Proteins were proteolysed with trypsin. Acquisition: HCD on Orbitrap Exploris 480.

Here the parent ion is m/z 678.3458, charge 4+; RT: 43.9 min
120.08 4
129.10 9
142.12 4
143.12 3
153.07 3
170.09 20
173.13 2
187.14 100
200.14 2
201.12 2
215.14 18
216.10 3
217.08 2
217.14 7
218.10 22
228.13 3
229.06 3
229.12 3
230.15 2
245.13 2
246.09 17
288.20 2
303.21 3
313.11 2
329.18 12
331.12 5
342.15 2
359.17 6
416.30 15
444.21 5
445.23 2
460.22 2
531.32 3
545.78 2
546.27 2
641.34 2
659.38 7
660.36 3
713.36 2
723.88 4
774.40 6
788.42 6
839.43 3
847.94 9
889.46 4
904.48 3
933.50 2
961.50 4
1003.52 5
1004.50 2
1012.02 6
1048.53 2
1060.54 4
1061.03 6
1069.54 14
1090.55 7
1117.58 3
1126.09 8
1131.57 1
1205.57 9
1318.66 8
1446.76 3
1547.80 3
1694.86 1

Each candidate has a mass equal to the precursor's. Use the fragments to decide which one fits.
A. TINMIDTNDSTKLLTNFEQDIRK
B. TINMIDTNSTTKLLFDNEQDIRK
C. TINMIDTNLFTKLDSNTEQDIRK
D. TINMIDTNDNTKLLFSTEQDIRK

It is C, TINMIDTNLFTKLDSNTEQDIRK. Count the b and y ions that match: 16 for A, 16 for B, 27 for C and 17 for D.

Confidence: 99%
Labelled peaks: 120.08 (F immonium); 129.10 (y1-H2O); 187.14 (a2); 200.14 (y3-NH3^2+); 201.12 (internal ID-CO); 215.14 (b2); 216.10 (internal TN); 217.08 (internal DT); 217.14 (internal MI-CO); 218.10 (internal NM-CO); 228.13 (internal IN); 229.12 (internal ID); 230.15 (internal TK); 245.13 (internal MI); 246.09 (internal NM); 303.21 (y2); 313.11 (internal DTN-H2O); 329.18 (b3); 331.12 (internal DTN); 359.17 (internal INM); 416.30 (y3); 444.21 (internal IDTN); 460.22 (b4); 531.32 (y4); 545.78 (y9^2+); 641.34 (y16^3+); 659.38 (y5); 713.36 (y18^3+); 723.88 (y12^2+); 774.40 (y13^2+); 788.42 (y6); 839.43 (y14-NH3^2+); 847.94 (y14^2+); 889.46 (y7); 904.48 (y15^2+); 961.50 (y16^2+); 1003.52 (y8); 1012.02 (y17^2+); 1060.54 (y18-H2O^2+); 1061.03 (y18-NH3^2+); 1069.54 (y18^2+); 1090.55 (y9); 1117.58 (y19-NH3^2+); 1126.09 (y19^2+); 1205.57 (y10); 1318.66 (y11); 1446.76 (y12); 1547.80 (y13); 1694.86 (y14)